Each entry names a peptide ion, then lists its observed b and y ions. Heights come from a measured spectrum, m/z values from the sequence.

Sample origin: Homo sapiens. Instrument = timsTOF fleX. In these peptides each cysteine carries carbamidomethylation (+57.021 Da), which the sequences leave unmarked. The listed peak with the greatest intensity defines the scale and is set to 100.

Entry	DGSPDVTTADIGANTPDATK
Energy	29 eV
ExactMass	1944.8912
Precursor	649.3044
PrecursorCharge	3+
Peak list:
248.16   10 y2; 260.09   12 b3; 319.20   16 y3; 357.14   10 b4; 373.69   15 y7^2+; 409.21   12 y8^2+; 437.72   18 y9^2+; 472.17   10 b5; 494.26   42 y10^2+; 531.28   46 y5;
551.77   15 y11^2+; 571.24   24 b6; 587.29   17 y12^2+; 632.33   33 y6; 637.81   12 y13^2+; 672.28   9 b7; 688.34   27 y14^2+; 737.87   18 y15^2+; 746.37   100 y7; 773.33   16 b8;
795.39   5 y16^2+; 817.41   32 y8; 843.91   26 y17^2+; 844.37   9 b9; 874.43   89 y9; 887.43   9 y18^2+; 959.40   38 b10; 987.51   13 y10; 1072.48   12 b11; 1102.54   9 y11;
1129.50   21 b12; 1173.57   16 y12; 1200.54   5 b13; 1274.62   8 y13; 1314.58   10 b14

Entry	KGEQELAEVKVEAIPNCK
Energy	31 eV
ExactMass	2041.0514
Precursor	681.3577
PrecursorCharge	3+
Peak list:
307.14   49 y2; 315.17   40 b3; 421.19   41 y3; 443.22   99 b8^2+; 443.22   52 b4; 518.24   100 y4; 529.79   57 y9^2+; 572.27   43 b5; 579.32   72 y10^2+; 606.34   31 b11^2+;
631.32   30 y5; 670.86   19 b12^2+; 679.36   20 y12^2+; 685.35   36 b6; 702.36   33 y6; 706.38   33 b13^2+; 756.39   23 b7; 762.92   46 b14^2+; 831.40   56 y7; 885.43   14 b8;
930.47   15 y8; 948.48   7 b17^2+; 957.49   28 y17^2+; 984.50   42 b9; 1058.57   17 y9; 1112.59   23 b10

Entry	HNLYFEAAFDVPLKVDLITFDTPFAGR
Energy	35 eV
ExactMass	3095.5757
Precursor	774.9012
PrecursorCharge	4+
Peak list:
450.25   42 y4; 506.25   49 y9^2+; 547.30   88 y5; 648.35   50 y6; 654.31   46 b11^2+; 763.37   16 y7; 875.40   36 b7; 895.50   50 y16^2+; 910.44   48 y8; 930.47   47 b16^2+;
987.01   63 b17^2+; 1002.54   44 y18^2+; 1011.49   100 y9; 1043.55   16 b18^2+; 1111.60   39 y20^2+; 1225.13   42 b21^2+

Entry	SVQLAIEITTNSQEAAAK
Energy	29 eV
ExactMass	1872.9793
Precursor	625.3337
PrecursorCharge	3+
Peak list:
218.15   69 y2; 315.17   74 b3; 360.22   50 y4; 409.70   80 y8^2+; 428.25   57 b4; 460.23   88 y9^2+; 489.27   71 y5; 499.29   44 b5; 510.75   100 y10^2+; 567.29   66 y11^2+;
612.37   10 b6; 617.33   23 y6; 631.81   64 y12^2+; 704.36   47 y7; 741.41   48 b7; 780.42   62 y15^2+; 818.40   72 y8; 854.50   77 b8; 919.45   49 y9; 955.55   47 b9;
1020.50   59 y10; 1133.58   39 y11; 1262.62   50 y12

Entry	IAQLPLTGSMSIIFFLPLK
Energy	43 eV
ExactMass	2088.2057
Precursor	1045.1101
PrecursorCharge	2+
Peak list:
313.19   34 b3; 357.25   29 y3; 426.27   100 b4; 470.33   25 y4; 523.32   25 b5; 617.40   35 y5; 636.41   25 b6; 737.46   28 b7; 764.47   31 y6; 794.48   23 b8;
877.55   19 y7; 881.51   30 b9; 990.64   19 y8; 1012.55   32 b10; 1077.67   4 y9; 1099.58   31 b11; 1295.74   11 y11; 1619.89   9 b15; 1663.95   15 y15

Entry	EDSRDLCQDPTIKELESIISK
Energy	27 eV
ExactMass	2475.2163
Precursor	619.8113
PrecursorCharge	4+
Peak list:
347.23   56 y3; 523.81   63 y9^2+; 560.22   51 b9^2+; 676.39   10 y6; 679.40   78 y12^2+; 716.32   39 b6; 736.91   52 y13^2+; 779.86   100 b13^2+; 876.35   45 b7; 918.51   47 y8

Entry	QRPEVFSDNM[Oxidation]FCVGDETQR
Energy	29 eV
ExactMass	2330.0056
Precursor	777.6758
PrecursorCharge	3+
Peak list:
404.23   100 y3; 482.71   79 y8^2+; 610.33   33 b5; 610.77   86 b10^2+; 648.29   62 y5; 705.32   9 y6; 757.40   56 b6; 764.32   80 b12^2+; 804.38   72 y7; 813.86   76 b13^2+;
861.35   69 y14^2+; 1023.93   74 y17^2+

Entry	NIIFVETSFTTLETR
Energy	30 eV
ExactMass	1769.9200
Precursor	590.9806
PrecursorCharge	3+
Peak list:
276.17   20 y2; 310.17   37 y5^2+; 341.22   33 b3; 405.21   33 y3; 488.29   35 b4; 518.29   36 y4; 528.27   28 y9^2+; 587.36   44 b5; 619.34   62 y5; 642.33   34 y11^2+;
715.86   49 y12^2+; 716.40   22 b6; 720.39   17 y6; 817.45   25 b7; 867.46   100 y7; 904.48   23 b8; 954.49   5 y8; 1051.55   17 b9; 1055.54   20 y9; 1184.58   9 y10;
1283.65   20 y11

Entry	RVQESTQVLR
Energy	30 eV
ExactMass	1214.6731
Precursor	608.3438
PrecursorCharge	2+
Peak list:
515.33   60 y4; 600.31   42 b5; 701.36   100 b6; 703.41   49 y6; 829.42   35 b7; 832.45   23 y7; 960.51   51 y8; 1041.57   9 b9; 1059.58   44 y9

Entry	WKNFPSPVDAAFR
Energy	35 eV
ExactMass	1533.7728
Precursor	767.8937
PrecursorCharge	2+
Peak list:
315.18   96 b2; 429.22   66 b3; 576.29   80 b4; 579.29   59 y5; 673.35   52 b5; 760.38   53 b6; 775.41   49 y7; 862.44   34 y8; 959.49   100 y9; 1071.53   41 b9;
1106.56   77 y10; 1220.61   77 y11

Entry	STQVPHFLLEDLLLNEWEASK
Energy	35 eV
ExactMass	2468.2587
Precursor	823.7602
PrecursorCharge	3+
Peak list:
234.14   80 y2; 416.21   21 b4; 434.22   34 y4; 488.74   31 y8^2+; 545.28   57 y9^2+; 601.82   58 y10^2+; 620.30   31 y5; 634.32   56 b11^2+; 650.33   25 b6; 690.86   43 b12^2+;
747.40   23 b13^2+; 749.35   33 y6; 797.39   61 b7; 803.95   49 b14^2+; 863.39   92 y7; 925.49   35 b16^2+; 976.47   100 y8; 1018.53   62 b17^2+; 1027.53   46 y17^2+; 1083.05   38 b18^2+;
1089.56   38 y9; 1118.57   43 b19^2+; 1152.60   23 b10; 1267.63   40 b11; 1317.67   16 y11; 1446.71   14 y12; 1606.88   34 b14

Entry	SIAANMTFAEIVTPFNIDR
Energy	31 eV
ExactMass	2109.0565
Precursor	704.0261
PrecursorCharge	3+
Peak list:
272.16   29 b3; 381.20   35 y6^2+; 431.72   34 y7^2+; 664.34   17 y5; 689.33   17 b7; 761.39   100 y6; 836.40   21 b8; 862.44   40 y7; 907.43   21 b9; 961.51   37 y8;
1036.48   19 b10; 1074.59   21 y9; 1149.56   33 b11; 1203.64   22 y10; 1349.68   20 b13

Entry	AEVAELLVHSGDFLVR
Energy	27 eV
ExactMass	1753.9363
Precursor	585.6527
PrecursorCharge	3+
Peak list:
387.27   29 y3; 515.28   24 y9^2+; 534.34   62 y4; 571.82   44 y10^2+; 628.36   33 y11^2+; 649.37   33 y5; 692.88   97 y12^2+; 706.39   39 y6; 728.40   100 y13^2+; 777.94   53 y14^2+;
793.42   6 y7; 842.46   34 y15^2+; 930.48   29 y8; 1029.55   32 y9; 1142.63   28 y10